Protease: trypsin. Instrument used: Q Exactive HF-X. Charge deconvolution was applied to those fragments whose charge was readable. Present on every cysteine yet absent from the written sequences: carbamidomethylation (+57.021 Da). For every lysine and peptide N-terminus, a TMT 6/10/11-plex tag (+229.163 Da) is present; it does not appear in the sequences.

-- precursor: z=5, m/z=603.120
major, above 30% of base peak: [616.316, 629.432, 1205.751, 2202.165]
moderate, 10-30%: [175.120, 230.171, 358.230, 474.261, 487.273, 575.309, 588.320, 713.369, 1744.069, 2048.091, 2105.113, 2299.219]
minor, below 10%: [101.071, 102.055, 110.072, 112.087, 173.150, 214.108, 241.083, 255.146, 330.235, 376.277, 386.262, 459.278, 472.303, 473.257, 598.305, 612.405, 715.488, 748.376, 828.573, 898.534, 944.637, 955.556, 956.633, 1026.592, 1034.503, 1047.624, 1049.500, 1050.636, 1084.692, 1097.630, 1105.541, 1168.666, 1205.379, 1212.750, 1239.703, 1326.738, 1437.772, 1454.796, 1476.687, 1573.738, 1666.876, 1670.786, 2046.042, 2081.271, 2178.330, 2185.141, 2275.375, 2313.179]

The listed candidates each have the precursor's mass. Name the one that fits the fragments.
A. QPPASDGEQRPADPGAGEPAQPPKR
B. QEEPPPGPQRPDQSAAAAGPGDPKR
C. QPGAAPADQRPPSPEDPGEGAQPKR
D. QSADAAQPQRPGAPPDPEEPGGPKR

B, i.e. QEEPPPGPQRPDQSAAAAGPGDPKR.

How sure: 0.99
Fragment assignments:
y20	2202.165
y3	629.432
b3	616.316
b2	487.273
y21	2299.219
tag ion	230.171
y19	2105.113
y1	175.120
b1	358.230
y18	2048.091
a3	588.320
b4	713.369
y8	1026.592
Imm-E	102.055
y7	955.556
y20-NH3	2185.141
y10	1168.666
y9	1097.630
y13	1454.796
y3-NH3	612.405
y15	1666.876
Imm-Q	101.071
a2	459.278
y6	898.534
b3-H2O	598.305
y13-NH3	1437.772
y11	1239.703
a1	330.235
Imm-R-NH3	112.087
y12	1326.738